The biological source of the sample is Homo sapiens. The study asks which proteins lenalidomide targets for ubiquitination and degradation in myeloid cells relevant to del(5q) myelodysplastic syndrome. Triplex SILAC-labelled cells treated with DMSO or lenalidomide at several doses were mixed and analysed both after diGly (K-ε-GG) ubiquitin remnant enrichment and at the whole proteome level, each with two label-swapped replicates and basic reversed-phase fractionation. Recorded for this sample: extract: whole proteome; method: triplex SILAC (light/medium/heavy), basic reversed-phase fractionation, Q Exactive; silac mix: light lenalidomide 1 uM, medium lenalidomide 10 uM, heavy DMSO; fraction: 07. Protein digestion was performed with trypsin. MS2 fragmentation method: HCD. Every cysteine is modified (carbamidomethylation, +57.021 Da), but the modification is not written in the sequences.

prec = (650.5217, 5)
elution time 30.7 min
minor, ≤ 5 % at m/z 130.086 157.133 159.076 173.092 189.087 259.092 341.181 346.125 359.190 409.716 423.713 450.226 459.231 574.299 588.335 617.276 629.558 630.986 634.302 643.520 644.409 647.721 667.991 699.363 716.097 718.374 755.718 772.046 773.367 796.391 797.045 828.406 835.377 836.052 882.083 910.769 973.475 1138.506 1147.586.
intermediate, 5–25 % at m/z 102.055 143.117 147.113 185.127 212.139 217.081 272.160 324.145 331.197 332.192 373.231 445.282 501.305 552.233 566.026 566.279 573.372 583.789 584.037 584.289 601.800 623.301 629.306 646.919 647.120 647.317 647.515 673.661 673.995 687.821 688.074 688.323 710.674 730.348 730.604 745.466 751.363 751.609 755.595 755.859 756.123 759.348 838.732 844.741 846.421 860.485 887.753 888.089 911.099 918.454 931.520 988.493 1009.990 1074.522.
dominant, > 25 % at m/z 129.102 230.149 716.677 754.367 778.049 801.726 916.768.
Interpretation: TKTGISEEAAIEENKRNDDSEADTAKLNAK
Estimated confidence: 0.99
Mods: none; Calculated mass: 3247.5804 Da; Matched intensity: 71%; Backbone bonds with an ion: 20 of 29; Source protein: Telomere-associated protein RIF1 (RIF1, Q5UIP0); Position in protein: 1933-1962
Fragment ions: 129.102 = y1-H2O+; 778.049 = y21+++; 754.367 = y20+++; 716.677 = y19+++; 230.149 = b2+; 916.768 = y25+++; 801.726 = y22+++; 623.301 = y12-NH3++; 844.741 = y23+++; 373.231 = y7++; 102.055 = immonium E; 647.120 = parent-NH3^5; 846.421 = b8+; 673.995 = y18+++ M+1; 988.493 = b10+; 647.317 = parent-NH3^5 M+1; 888.089 = y24+++ M+1; 212.139 = b2-H2O+; 646.919 = parent-H2O^5; 217.081 = SE internal; 332.192 = y3+; 730.348 = b20+++; 573.372 = y5+; 501.305 = b5+; 445.282 = y4+; 331.197 = b3+; 185.127 = AI internal; 147.113 = y1+; 887.753 = y24+++; 647.515 = parent-NH3^5 M+2; 931.520 = y9+; 673.661 = y18+++; 745.466 = y7+; 272.160 = TGI internal; 1074.522 = y19++; 1009.990 = y18++; 860.485 = y8+; 835.377 = b23+++; 159.076 = TG internal; 647.721 = parent-NH3^5 M+3; 346.125 = SEE internal; 157.133 = AI-CO internal; 644.409 = y6+; 588.335 = b6+; 773.367 = b21+++; 459.231 = b9++; 130.086 = y1-NH3+; 450.226 = b9-H2O++; 1147.586 = y11+; 973.475 = y27+++; 828.406 = b8-H2O+; 173.092 = TA internal; 423.713 = b8++; 797.045 = b22+++; 574.299 = y11++; 359.190 = b7++; 189.087 = SE-CO internal; 259.092 = EE internal; 699.363 = b7-H2O+